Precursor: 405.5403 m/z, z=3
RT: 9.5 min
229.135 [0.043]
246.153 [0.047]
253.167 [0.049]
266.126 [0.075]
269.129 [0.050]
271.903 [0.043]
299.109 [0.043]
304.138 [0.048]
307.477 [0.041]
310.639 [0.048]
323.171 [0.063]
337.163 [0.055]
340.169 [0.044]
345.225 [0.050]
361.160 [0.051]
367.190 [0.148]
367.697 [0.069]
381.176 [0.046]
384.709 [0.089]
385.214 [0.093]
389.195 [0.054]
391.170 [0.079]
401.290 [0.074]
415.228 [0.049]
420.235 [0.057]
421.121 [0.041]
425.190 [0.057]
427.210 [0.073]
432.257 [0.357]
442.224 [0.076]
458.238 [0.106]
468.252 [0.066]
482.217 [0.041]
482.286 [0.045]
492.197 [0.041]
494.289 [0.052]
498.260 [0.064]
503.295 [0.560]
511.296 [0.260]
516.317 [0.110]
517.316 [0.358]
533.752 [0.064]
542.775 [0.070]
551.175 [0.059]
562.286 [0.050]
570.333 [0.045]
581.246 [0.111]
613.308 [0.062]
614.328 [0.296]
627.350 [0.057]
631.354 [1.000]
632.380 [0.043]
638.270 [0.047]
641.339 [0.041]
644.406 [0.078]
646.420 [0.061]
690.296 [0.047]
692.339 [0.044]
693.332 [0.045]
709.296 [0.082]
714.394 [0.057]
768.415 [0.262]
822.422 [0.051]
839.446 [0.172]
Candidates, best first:
  GGNFAHQASVAR (firm, 99%)
Molecular formula: C51H79N19O16
Precursor mass error: +3.2 ppm
Intensity explained: 47%
Species: Homo sapiens
Ions assigned:
- 246.153: y2
- 266.126: int HQ
- 337.163: int AHQ
- 345.225: y3
- 384.709: y7^2
- 415.228: y4-17
- 420.235: y8^2
- 432.257: y4
- 503.295: y5
- 614.328: y6-17
- 631.354: y6
- 768.415: y7
- 822.422: y8-17
- 839.446: y8

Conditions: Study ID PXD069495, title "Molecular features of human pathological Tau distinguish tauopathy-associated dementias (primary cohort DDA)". Taxon: Homo sapiens. The protease used was trypsin. For these measurements the instrument was timsTOF Pro.